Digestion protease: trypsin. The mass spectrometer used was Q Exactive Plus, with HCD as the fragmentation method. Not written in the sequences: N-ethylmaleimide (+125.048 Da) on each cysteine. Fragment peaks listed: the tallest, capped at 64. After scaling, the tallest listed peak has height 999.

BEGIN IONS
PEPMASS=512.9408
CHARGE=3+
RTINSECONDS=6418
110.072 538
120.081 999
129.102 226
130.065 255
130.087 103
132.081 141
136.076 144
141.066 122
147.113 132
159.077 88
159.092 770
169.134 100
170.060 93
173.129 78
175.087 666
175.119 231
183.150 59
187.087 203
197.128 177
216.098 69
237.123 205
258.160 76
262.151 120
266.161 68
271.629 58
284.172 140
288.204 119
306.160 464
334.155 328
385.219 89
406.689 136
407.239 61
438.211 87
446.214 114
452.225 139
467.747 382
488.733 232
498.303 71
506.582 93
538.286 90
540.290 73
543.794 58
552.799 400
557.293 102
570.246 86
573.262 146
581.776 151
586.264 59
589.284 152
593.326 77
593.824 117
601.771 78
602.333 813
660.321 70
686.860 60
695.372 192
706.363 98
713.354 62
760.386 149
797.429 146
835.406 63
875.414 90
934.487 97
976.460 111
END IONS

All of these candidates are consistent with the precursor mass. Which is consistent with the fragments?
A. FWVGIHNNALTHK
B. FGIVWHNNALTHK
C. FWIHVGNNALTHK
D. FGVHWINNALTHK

FWVGIHNNALTHK, option A. Per candidate, the matched b and y ions number 11 for A, 8 for B, 8 for C and 6 for D.

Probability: 0.99
Ion assignments: 110.07 imm. H, 120.08 imm. F, 129.10 y1-H2O, 130.09 y1-NH3, 147.11 y1, 159.09 imm. W, 266.16 y2-H2O, 284.17 y2, 306.16 a2, 334.16 b2, 385.22 y3, 407.24 int. VGIH, 467.75 y8^2+, 498.30 y4, 543.79 y10-H2O^2+, 552.80 y10^2+, 593.33 y11-H2O^2+, 593.82 y11-NH3^2+, 602.33 y11^2+, 695.37 y12^2+, 797.43 y7, 934.49 y8